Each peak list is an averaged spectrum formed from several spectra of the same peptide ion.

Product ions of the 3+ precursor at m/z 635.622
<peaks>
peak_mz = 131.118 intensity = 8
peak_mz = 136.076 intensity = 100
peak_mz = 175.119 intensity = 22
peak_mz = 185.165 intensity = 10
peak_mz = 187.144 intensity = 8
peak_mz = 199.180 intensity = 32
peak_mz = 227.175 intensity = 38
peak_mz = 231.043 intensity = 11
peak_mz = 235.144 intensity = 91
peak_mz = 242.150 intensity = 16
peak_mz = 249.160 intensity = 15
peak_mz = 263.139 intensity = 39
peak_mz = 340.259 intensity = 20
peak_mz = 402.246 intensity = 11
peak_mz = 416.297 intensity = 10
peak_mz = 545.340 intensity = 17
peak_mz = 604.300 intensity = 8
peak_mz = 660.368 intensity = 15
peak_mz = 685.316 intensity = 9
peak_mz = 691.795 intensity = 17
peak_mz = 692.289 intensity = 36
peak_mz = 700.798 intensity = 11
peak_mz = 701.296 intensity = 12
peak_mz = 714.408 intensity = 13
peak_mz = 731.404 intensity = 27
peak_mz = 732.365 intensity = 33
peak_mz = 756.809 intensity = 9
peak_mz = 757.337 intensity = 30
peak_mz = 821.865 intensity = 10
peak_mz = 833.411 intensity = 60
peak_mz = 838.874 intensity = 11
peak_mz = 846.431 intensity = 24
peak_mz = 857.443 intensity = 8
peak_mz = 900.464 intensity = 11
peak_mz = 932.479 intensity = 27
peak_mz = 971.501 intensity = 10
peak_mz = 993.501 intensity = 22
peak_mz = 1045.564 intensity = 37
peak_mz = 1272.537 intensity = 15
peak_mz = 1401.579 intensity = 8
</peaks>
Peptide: VYLQC(gsh)FDADELKR, confident, 99%
Molecular formula: C81H125N21O28S2
Calculated mass: 1903.8444 Da
Matched intensity: 50%
Bond coverage: 9 of 12
Taxon: Escherichia coli
Stretches of unproven order: V1-Y2, L3-Q4, L11-K12
Matched peaks: 136.076 [imm(Y)]; 175.119 [y1]; 235.144 [a2]; 242.150 [internal LQ]; 263.139 [b2]; 416.297 [y3]; 545.340 [y4]; 660.368 [y5]; 692.289 [y9-H2O²⁺]; 701.296 [y9²⁺]; 731.404 [y6]; 756.809 [y10-NH3²⁺]; 821.865 [y11²⁺]; 846.431 [y7]; 993.501 [y8]; 1401.579 [y9]

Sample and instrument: Organism of origin: Escherichia coli. The method of fragmentation was HCD.